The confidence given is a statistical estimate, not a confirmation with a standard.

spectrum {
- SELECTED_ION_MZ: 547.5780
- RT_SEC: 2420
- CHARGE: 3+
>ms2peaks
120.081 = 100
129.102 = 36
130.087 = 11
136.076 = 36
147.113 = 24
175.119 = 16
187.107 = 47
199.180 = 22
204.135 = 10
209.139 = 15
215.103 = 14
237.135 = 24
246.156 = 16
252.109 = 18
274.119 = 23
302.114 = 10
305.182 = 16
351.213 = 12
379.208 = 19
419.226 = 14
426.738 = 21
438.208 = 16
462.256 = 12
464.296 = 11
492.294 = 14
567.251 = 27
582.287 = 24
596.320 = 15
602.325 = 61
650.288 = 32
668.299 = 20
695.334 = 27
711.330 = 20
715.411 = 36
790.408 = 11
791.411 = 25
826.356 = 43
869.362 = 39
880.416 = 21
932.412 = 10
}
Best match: HNSVETFDEYNTGK
Match confidence: very high
Modified residues: none; Intensity explained: 51%; Residues whose order the peaks leave open: H1-N2, S3-V4
Fragment ions: {"Imm-F": 120.081, "y1-H2O": 129.102, "y1-NH3": 130.087, "Imm-Y": 136.076, "y1": 147.113, "y2-NH3": 187.107, "y2": 204.135, "b2": 252.109, "y3": 305.182, "y4": 419.226, "b4": 438.208, "b5": 567.251, "y5": 582.287, "b6-H2O": 650.288, "b6": 668.299, "y6": 711.330, "y7": 826.356}
Looks chimeric with: GIAHIGIGEAR, charge 2, m/z 547.31; its peaks: y1 175.119, y2 246.156, b4 379.208, b5 492.294, y6 602.325, y7 715.411

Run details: The enzyme used for digestion was trypsin.